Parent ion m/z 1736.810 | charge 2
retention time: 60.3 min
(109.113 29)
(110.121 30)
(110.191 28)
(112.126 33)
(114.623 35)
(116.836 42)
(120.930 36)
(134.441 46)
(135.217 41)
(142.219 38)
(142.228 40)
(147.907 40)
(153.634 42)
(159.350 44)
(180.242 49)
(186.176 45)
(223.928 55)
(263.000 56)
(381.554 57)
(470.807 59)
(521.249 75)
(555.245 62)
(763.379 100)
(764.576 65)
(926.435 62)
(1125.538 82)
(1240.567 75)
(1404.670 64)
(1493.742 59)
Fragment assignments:
m/z 763.379: y6
m/z 1125.538: y9
m/z 521.249: y4
m/z 1240.567: y10
m/z 1404.670: y12-CH4SO
m/z 555.245: b6-H2O
m/z 926.435: y7
Matches:
  EGETVGVLDIDSTQLNAFDDIDAQYLEQAM[+15.9949]R 0.60

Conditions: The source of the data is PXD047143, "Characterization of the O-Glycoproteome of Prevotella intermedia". The biological material was derived from Prevotella intermedia ATCC 25611 = DSM 20706. Conditions of this sample: strain: ATCC 25611. enzyme=trypsin. Data acquired on Orbitrap Fusion Lumos.